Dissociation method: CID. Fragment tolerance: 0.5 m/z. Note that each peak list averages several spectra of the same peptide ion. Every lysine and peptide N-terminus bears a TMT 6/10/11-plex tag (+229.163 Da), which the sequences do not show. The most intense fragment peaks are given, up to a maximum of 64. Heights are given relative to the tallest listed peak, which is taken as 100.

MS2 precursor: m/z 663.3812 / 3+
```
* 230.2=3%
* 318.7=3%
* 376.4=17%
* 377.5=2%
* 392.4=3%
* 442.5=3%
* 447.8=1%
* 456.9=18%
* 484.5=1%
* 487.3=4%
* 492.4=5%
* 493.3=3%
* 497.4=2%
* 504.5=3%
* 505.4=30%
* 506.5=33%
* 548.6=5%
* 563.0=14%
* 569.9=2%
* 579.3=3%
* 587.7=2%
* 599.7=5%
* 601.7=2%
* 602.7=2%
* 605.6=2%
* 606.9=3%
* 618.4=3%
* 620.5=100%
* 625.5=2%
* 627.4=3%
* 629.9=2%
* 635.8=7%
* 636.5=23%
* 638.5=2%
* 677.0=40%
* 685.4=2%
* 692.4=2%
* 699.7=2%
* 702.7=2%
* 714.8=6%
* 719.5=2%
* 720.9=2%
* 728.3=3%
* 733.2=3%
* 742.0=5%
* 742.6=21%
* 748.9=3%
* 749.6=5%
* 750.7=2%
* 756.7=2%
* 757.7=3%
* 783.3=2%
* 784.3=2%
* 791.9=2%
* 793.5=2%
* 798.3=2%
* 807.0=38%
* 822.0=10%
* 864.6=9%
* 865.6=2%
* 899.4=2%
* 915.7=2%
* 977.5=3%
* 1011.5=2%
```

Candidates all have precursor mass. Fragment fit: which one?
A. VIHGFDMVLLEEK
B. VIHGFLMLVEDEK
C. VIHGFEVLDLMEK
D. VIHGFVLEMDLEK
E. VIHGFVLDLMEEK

Candidate C. Per candidate, the matched b and y ions number 11 for A, 13 for B, 19 for C, 17 for D and 12 for E.

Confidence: high
Fragment assignments: 376.4: y1, 377.5: y1 isotope, 392.4: b5++, 442.5: b2, 456.9: b6++, 505.4: y2, 506.5: b7++, 563.0: b8++, 620.5: b9++, 636.5: y3 or b4, 677.0: y9++ or b10++, 742.6: b11++, 749.6: y4, 750.7: y4 isotope, 807.0: b12++, 864.6: y5, 865.6: y5 isotope